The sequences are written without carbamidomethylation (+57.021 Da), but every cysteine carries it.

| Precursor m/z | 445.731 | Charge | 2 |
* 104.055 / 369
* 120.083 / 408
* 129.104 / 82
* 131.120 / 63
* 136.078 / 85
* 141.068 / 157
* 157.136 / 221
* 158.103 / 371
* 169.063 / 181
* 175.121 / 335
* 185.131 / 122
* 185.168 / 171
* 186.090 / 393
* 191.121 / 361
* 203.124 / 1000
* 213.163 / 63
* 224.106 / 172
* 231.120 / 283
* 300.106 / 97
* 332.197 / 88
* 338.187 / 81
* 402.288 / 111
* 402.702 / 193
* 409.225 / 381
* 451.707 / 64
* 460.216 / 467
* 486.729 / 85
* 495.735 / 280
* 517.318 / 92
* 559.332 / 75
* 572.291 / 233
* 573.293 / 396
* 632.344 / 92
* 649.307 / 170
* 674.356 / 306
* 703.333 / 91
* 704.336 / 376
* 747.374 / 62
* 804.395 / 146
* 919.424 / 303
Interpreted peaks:
immonium M 104.055
y1+ 175.121
y5+ 649.307
Leading candidate: LQMVEDR
Confidence: 90%
Competing matches: -
Modifications: none
Formula: C36H63N11O13S
Calculated mass: 889.4328 Da
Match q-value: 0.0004
Organism: Brochothrix thermosphacta
Order not shown by the fragments: L1-Q2, M3-D6

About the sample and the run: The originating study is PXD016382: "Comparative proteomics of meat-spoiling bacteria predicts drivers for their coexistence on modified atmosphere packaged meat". Enzyme used for proteolysis: trypsin. How were the spectra acquired? On Q Exactive HF-X, using HCD.